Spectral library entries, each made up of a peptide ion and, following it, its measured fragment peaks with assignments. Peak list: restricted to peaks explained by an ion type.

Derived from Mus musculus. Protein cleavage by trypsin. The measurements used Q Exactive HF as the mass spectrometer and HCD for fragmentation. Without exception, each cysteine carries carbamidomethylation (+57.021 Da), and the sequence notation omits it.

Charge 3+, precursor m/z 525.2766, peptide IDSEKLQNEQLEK
129.103,1.000 = y1-H2O+ | 258.145,0.190 = y2-H2O+ | 147.113,0.189 = y1+ | 201.124,0.130 = a2+ | 130.087,0.126 = y1-NH3+
276.156,0.114 = y2+ | 1001.528,0.097 = y8+ | 888.447,0.081 = y7+ | 389.240,0.081 = y3+ | 760.384,0.079 = y6+
871.421,0.072 = y7-NH3+ | 229.119,0.069 = b2+ | 573.290,0.044 = b5+ | 555.277,0.040 = b5-H2O+ | 517.300,0.039 = y4+
499.289,0.027 = y4-H2O+
Match probability: 0.99